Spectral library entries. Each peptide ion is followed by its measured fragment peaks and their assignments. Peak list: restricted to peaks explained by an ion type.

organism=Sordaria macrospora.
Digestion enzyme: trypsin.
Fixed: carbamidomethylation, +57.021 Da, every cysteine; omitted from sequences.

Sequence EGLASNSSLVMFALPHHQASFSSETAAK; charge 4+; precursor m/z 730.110
[201.120]=0.03 y(2)-NH3
[202.082]=0.07 internal SN
[218.150]=0.08 y(2)
[235.119]=0.10 internal PH
[251.121]=0.06 internal MF-CO
[271.104]=0.04 internal SNS-H2O
[279.117]=0.03 internal MF
[282.145]=0.19 b(3)-H2O
[289.114]=0.04 internal SNS
[289.186]=0.03 y(3)
[300.156]=0.07 b(3)
[350.153]=0.11 internal MFA
[353.180]=0.08 b(4)-H2O
[372.178]=0.03 internal PHH
[390.234]=0.09 y(4)
[440.216]=0.03 b(5)-H2O
[606.304]=0.04 y(6)
[641.292]=0.06 b(7)-H2O
[692.305]=0.02 y(13)-NH3++
[693.329]=0.08 y(7)
[728.320]=0.02 b(8)-H2O
[740.354]=0.03 y(14)-H2O++
[740.843]=0.03 y(14)-NH3++
[823.390]=0.04 y(8)-NH3
[840.416]=0.03 y(8)
[842.402]=0.07 b(9)-NH3
[859.414]=0.03 b(9)
[927.432]=0.09 y(9)
[958.477]=0.05 b(10)
[981.467]=0.10 y(10)-NH3
[998.476]=0.16 y(10)
[1109.500]=0.03 y(11)-NH3
[1126.536]=0.19 y(11)
[1263.597]=0.51 y(12)
[1400.640]=0.22 y(13)
[1497.702]=1.00 y(14)
[1610.783]=0.18 y(15)
[1681.822]=0.48 y(16)
[1828.902]=0.64 y(17)
[1959.939]=0.92 y(18)
[2059.004]=0.54 y(19)
[2172.083]=0.07 y(20)
Est. probability: 99%

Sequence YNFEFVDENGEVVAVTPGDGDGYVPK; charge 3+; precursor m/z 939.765
[201.124]=0.03 internal VT
[226.155]=0.05 y(2)-H2O
[244.166]=0.25 y(2)
[270.108]=0.03 internal PGD
[270.181]=0.02 internal VVA
[272.160]=0.03 internal AVT
[277.118]=0.04 internal FE
[278.113]=0.17 b(2)
[343.233]=0.04 y(3)
[425.183]=0.07 b(3)
[442.156]=0.07 internal PGDGD
[554.225]=0.07 b(4)
[563.318]=0.09 y(5)
[701.291]=0.06 b(5)
[735.361]=0.06 y(7)
[783.335]=0.07 b(6)-NH3
[800.363]=0.15 b(6)
[907.409]=0.09 y(9)
[915.382]=0.02 b(7)
[986.449]=0.08 y(10)-H2O
[1004.468]=1.00 y(10)
[1044.430]=0.02 b(8)
[1087.507]=0.02 y(11)-H2O
[1105.513]=0.39 y(11)
[1204.584]=0.15 y(12)
[1215.483]=0.04 b(10)
[1275.623]=0.16 y(13)
[1327.521]=0.07 b(11)-NH3
[1344.535]=0.21 b(11)
[1374.684]=0.03 y(14)
[1426.588]=0.05 b(12)-NH3
[1443.611]=0.11 b(12)
Est. probability: 99%

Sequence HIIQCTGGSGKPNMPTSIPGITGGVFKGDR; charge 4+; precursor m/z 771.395
[223.155]=0.18 a(2)
[242.150]=0.02 internal IQ
[251.150]=0.15 b(2)
[268.130]=0.02 internal PTS-H2O
[268.166]=0.03 internal IPG
[286.140]=0.01 internal PTS
[343.143]=0.04 internal PNM
[346.224]=0.07 b(3)-H2O
[347.166]=0.03 y(3)
[364.234]=0.07 b(3)
[369.211]=0.02 internal PGIT
[475.262]=0.02 y(4)
[492.293]=0.04 b(4)
[541.243]=0.02 internal PNMPT
[622.327]=0.08 y(5)
[652.320]=0.03 b(5)
[753.361]=0.02 b(6)
[778.424]=0.04 y(7)
[810.386]=0.02 b(7)
[835.441]=0.19 y(8)
[867.418]=0.03 b(8)
[874.922]=0.01 b(17)-H2O++
[936.487]=0.36 y(9)
[954.439]=0.04 b(9)
[993.453]=0.02 b(10)-H2O
[1011.474]=0.05 b(10)
[1049.568]=0.03 y(10)
[1106.596]=0.11 y(11)
[1139.562]=0.07 b(11)
[1203.646]=1.00 y(12)
[1481.698]=0.10 b(14)
[1601.866]=0.04 y(16)
[1602.858]=0.05 y(16) iso1
[1749.815]=0.05 b(17)-NH3
[1766.831]=0.04 b(17)
[1879.902]=0.07 b(18)
[1943.992]=0.03 y(19)
Est. probability: 99%

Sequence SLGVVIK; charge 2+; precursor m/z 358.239
[60.045]=0.05 a(1)
[72.081]=0.09 imm V
[84.081]=0.03 imm K-NH3
[86.097]=0.32 imm L/I
[130.086]=0.03 y(1)-NH3
[147.113]=0.11 y(1)
[157.097]=0.04 internal GV
[173.129]=1.00 a(2)
[185.164]=0.01 internal VI-CO
[201.123]=0.11 b(2)
[213.158]=0.01 internal VI
[242.186]=0.04 y(2)-H2O
[256.166]=0.27 internal GVV
[258.146]=0.02 b(3)
[260.197]=0.14 y(2)
[341.253]=0.03 y(3)-H2O
[369.250]=0.03 internal LGVV
[515.355]=0.31 y(5)
[628.435]=0.01 y(6)
Est. probability: 98%

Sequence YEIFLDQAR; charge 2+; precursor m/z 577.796
[84.045]=0.01 imm E-H2O
[86.097]=0.28 imm L/I
[102.055]=0.02 imm E
[120.081]=0.09 imm F
[136.076]=0.72 imm Y
[158.092]=0.01 y(1)-NH3
[175.119]=0.12 y(1)
[233.165]=0.14 internal IF-CO
[244.092]=0.01 internal DQ
[246.155]=0.04 y(2)
[261.160]=0.11 internal IF
[265.118]=0.84 a(2)
[293.113]=1.00 b(2)
[356.203]=0.01 y(3)-H2O
[357.184]=0.04 y(3)-NH3
[374.214]=0.33 y(3)
[406.197]=0.13 b(3)
[428.213]=0.01 internal LDQA
[472.215]=0.02 y(4)-NH3
[489.240]=0.26 y(4)
[602.325]=0.53 y(5)
[732.372]=0.02 y(6)-NH3
[749.394]=0.98 y(6)
[862.477]=0.92 y(7)
[973.503]=0.06 y(8)-H2O
[991.522]=0.12 y(8)
Est. probability: 99%